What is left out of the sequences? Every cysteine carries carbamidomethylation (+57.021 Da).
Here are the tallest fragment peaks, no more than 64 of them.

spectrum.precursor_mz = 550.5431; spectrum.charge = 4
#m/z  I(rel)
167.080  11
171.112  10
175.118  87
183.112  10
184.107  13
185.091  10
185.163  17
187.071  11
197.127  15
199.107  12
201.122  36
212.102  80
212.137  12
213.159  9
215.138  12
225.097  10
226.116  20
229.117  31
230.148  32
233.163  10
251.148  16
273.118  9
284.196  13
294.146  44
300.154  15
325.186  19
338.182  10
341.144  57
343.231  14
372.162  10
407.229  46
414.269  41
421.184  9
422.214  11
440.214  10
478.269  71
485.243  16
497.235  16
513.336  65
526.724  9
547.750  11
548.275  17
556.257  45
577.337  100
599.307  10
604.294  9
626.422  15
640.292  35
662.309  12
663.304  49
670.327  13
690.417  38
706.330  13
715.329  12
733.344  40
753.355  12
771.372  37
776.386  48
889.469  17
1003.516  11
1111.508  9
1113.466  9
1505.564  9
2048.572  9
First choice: FSHLGQTPQDIADVIVALM(ox)K
How sure: very high
Competing matches: n/a
Modified residues: oxidation on M19
Chemical formula: C98H159N25O30S
Explained intensity: 49%
Protein match: Retinol dehydrogenase 8 (TRIADDRAFT_63470, B3RJC7)
Assigned peaks:
- y5, 577.337
- y4, 478.269
- y5-64, 513.336
- internal PQD, 341.144
- y3, 407.229
- b10^2+, 556.257
- y2, 294.146
- y4-64, 414.269
- y6, 690.417
- b7, 771.372
- internal PQDIAD, 640.292
- y2-64, 230.148
- b4, 485.243
- y6-64, 626.422
- internal DIA, 300.154
- y3-64, 343.231
- b6, 670.327
- internal IVA, 284.196
- b7-18, 753.355
- b10-17^2+, 547.750
- b3, 372.162
- internal SHL, 338.182
- b10, 1111.508

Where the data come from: In terms of species, the sample is from Trichoplax sp. H2. Experimental condition: material: whole animals. Digest: trypsin. Setup: Q Exactive, HCD.